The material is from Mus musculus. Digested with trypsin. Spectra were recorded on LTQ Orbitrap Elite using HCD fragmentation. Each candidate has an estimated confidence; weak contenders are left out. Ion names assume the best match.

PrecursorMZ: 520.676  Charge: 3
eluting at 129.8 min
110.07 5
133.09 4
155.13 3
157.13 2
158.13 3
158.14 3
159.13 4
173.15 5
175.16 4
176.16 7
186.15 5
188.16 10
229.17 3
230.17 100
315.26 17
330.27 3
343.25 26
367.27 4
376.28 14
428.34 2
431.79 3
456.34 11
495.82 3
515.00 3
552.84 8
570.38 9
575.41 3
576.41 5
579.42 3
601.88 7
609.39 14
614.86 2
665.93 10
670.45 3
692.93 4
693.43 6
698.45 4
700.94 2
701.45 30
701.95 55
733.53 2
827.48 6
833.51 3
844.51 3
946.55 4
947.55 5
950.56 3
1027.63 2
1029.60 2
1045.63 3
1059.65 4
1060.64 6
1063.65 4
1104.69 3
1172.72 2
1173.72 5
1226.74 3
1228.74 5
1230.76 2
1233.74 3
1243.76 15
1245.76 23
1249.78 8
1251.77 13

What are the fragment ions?
376.28 → y1
733.53 → y2
367.27 → y2^2+
431.79 → y3^2+
495.82 → y4^2+
1104.69 → y5
552.84 → y5^2+
609.39 → y6^2+
343.25 → b1
456.34 → b2
570.38 → b3
698.45 → b4
827.48 → b5
315.26 → a1
428.34 → a2
670.45 → a4
515.00 → precursor-17^3+
230.17 → intact tag

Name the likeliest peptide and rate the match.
{"[TMT6plex]-LLNQEK[TMT6plex]K[TMT6plex]": "very high, 99%"}

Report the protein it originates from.
ATP-dependent DNA/RNA helicase DHX36 (Dhx36, Q8VHK9), residues 140 to 146.